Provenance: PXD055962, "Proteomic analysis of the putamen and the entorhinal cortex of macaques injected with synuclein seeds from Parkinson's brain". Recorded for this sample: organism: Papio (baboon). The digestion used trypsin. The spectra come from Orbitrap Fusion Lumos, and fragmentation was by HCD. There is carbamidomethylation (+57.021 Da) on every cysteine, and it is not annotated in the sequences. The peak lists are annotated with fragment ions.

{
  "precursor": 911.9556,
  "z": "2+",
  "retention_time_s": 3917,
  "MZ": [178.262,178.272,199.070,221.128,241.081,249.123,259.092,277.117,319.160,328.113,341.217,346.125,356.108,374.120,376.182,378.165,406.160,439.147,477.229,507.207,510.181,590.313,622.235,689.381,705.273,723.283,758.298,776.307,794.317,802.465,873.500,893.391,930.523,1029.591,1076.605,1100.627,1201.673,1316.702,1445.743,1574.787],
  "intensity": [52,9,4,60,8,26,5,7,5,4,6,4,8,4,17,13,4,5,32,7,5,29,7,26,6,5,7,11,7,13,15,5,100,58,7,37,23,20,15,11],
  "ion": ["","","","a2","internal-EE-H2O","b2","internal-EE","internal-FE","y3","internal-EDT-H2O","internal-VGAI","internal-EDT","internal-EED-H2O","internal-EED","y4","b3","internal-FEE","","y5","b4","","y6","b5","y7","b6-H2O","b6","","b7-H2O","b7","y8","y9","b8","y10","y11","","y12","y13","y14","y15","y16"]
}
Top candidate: TFEEDTAVGAIVLTGGDK, probability 0.99
Modified residues: none; Molecular formula: C79H127N19O30; Monoisotopic mass: 1821.8996 Da; Mass error: -1.6 ppm; Explained intensity: 87%; Backbone bonds with an ion: 14 of 17; Protein: Enoyl-CoA hydratase, mitochondrial (ECHS1, A0A096NSZ6); Precursor neutral mass: 1821.897 Da; Order not fixed by the main ion series: T1-F2, G16-K18